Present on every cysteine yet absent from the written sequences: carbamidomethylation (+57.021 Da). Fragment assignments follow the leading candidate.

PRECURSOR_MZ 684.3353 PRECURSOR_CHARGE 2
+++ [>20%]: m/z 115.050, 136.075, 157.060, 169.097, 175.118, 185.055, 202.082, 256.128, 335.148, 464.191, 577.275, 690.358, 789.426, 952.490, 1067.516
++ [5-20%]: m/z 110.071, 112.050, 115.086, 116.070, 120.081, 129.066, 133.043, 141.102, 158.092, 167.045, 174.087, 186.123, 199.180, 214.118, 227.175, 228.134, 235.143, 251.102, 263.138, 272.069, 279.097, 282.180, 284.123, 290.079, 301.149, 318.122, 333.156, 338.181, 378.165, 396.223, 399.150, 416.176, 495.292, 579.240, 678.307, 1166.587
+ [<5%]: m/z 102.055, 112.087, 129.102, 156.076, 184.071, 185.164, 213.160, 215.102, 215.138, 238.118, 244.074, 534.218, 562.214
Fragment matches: 102.06 imm(E) | 112.09 imm(R-NH3) | 133.04 imm(C(cam)) | 136.08 imm(Y) | 158.09 y1-NH3 | 174.09 a2 | 175.12 y1 | 184.07 b2-H2O | 185.06 b2-NH3 | 185.16 internal VL-CO | 186.12 internal NV-CO | 199.18 internal LL-CO | 202.08 b2 | 213.16 internal VL | 214.12 internal NV | 215.10 internal VD | 227.18 internal LL | 235.14 internal YV-CO | 251.10 internal DY-CO | 263.14 internal YV | 272.07 internal EC-H2O | 279.10 internal DY | 284.12 b3-NH3 | 290.08 internal EC | 301.15 b3 | 318.12 y2-NH3 | 335.15 y2 | 378.17 internal VDY | 399.15 b4-NH3 | 416.18 b4 | 464.19 y3 | 562.21 b5-NH3 | 577.28 y4 | 579.24 b5 | 678.31 b6 | 690.36 y5 | 789.43 y6 | 952.49 y7 | 1067.52 y8 | 1166.59 y9
Assignment: SNVDYVLLECR, near certain
Modifications: only the fixed ones
Chemical formula: C58H94N16O20S
Calculated mass: 1366.6551 Da
Error: +0.7 ppm
Matched intensity: 75%
Protein match: BMA-LAM-2, isoform d (bma-lam-2, A0A0J9XNX7)
Organism: Brugia malayi
Order not fixed by the main ion series: S1-N2

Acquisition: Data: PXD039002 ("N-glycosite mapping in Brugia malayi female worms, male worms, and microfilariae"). The sample was sourced from Brugia malayi. Sample conditions: material: microfilariae; time: microfilariae; treatment: PNGase F deglycosylation in 18O water; extract: total tryptic peptides (no enrichment). The peptides result from digestion with trypsin. The fragmentation method was HCD, and the measurements were made on Q Exactive.